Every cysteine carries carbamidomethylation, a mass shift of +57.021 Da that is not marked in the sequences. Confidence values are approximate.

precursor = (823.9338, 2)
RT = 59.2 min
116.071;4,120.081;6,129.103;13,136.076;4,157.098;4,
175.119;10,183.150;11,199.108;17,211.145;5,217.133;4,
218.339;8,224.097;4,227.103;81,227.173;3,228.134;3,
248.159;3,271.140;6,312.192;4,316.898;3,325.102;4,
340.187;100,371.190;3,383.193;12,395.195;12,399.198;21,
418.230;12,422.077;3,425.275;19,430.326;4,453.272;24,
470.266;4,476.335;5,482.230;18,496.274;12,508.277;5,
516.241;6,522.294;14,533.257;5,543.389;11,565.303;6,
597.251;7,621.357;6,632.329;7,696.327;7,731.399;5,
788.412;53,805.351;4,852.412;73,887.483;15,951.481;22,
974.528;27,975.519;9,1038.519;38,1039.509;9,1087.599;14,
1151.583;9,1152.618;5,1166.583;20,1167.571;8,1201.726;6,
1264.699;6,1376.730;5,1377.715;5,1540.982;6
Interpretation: (+43.01)-IPELLSVGVVDSM(+15.99)TK 0.80
Neutral mass: 1645.853 Da
Marked peaks:
248.159	y2
395.195	y3
482.230	y4
597.251	y5
696.327	y6
852.412	y8
951.481	y9
1038.519	y10
1151.583	y11
1264.699	y12
157.098	b1
383.193	b3
496.274	b4
418.230	y4-CH4SO
533.257	y5-CH4SO
632.329	y6-CH4SO
788.412	y8-CH4SO
887.483	y9-CH4SO
1087.599	y11-CH4SO
129.103	a1
340.187	internal PEL
371.190	internal GVVD
453.272	internal PELL

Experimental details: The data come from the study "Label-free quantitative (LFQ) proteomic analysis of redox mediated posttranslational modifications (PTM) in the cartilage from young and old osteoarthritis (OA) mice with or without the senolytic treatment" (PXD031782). Sample source (organism): Mus musculus. Cleaved with trypsin. The peptides were measured on Q Exactive HF.